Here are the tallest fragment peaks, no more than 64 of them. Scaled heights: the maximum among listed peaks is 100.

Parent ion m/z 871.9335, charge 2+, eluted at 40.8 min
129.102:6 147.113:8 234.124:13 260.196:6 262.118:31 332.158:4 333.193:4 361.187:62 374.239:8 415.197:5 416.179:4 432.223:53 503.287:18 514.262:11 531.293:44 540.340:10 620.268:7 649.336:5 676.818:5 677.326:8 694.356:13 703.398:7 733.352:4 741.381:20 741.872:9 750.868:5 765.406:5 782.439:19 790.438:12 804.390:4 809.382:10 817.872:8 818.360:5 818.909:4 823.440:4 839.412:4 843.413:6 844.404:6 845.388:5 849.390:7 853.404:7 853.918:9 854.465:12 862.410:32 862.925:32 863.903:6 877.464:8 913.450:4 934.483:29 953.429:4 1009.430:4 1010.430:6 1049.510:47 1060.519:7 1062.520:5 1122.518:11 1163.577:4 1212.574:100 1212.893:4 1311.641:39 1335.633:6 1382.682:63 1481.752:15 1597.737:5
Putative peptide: NFVAVYDGSSSIENLK
Posterior probability: 99%
Molecular formula: C77H119N19O27
Precursor mass error: +0.1 ppm
Explained intensity: 73%
Precursor neutral mass: 1741.852 Da
Residues whose order the peaks leave open: N1-F2, S11-I12
Explained peaks: {"129.10": "y1-18", "147.11": "y1", "234.12": "a2", "260.20": "y2", "262.12": "b2", "333.19": "a3", "361.19": "b3", "374.24": "y3", "415.20": "b4-17", "432.22": "b4", "503.29": "y4", "514.26": "b5-17", "531.29": "b5", "677.33": "b6-17", "694.36": "b6", "703.40": "y6", "741.38": "y14^2", "790.44": "y7", "809.38": "b7", "862.93": "precursor-18^2", "877.46": "y8", "934.48": "y9", "953.43": "b9", "1049.51": "y10", "1212.57": "y11", "1311.64": "y12", "1382.68": "y13", "1481.75": "y14"}

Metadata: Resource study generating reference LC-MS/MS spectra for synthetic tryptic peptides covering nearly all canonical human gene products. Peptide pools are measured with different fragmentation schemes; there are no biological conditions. The sample: run type: standard. MS/MS fragmentation: HCD. No biological sample was used; the peptides were synthesised.